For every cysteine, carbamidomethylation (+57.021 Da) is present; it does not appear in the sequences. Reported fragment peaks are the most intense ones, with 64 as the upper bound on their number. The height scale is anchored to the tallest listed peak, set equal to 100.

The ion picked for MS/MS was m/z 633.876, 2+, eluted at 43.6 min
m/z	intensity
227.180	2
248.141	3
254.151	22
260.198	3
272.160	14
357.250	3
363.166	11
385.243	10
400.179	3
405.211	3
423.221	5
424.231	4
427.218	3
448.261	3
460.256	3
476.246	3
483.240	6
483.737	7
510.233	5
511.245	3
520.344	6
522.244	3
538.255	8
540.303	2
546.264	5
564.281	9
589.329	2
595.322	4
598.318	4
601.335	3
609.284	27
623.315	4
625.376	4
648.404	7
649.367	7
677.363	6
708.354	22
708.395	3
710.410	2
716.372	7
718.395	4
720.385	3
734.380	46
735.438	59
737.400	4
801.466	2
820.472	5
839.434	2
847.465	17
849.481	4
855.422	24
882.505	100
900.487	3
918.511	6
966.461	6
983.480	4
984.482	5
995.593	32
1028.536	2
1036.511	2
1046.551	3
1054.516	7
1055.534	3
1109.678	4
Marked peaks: 260.198 is y2, 520.344 is y4, 648.404 is y5, 735.438 is y6, 882.505 is y7, 995.593 is y8, 272.160 is b3, 385.243 is b4, 254.151 is b3-H2O, 601.335 is b6-H2O, 357.250 is a4, 363.166 is int FSQ, 476.246 is int LFSQ, 510.233 is int FSQF
ID: ASLLFSQFILK
Est. probability: 99%
Modifications: none | Theoretical neutral mass: 1265.7384 Da | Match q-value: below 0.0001
Probable co-eluting peptide: HPLTDIGLAQFVADFEK/3 at m/z 634.33, with 423.221 is y3, 609.284 is y5, 677.363 is b6, 708.354 is y6, 734.380 is b7, 847.465 is b8, 855.422 is y7, 983.480 is y8, 1054.516 is y9

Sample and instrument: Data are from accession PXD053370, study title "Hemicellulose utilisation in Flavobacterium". Sample from Flavobacterium sp. F52. The sample: strain: DSM2064 (UW101); material: whole cells; medium: minimal A medium with xyloglucan. Protease for the digest: trypsin. Run on Orbitrap Fusion.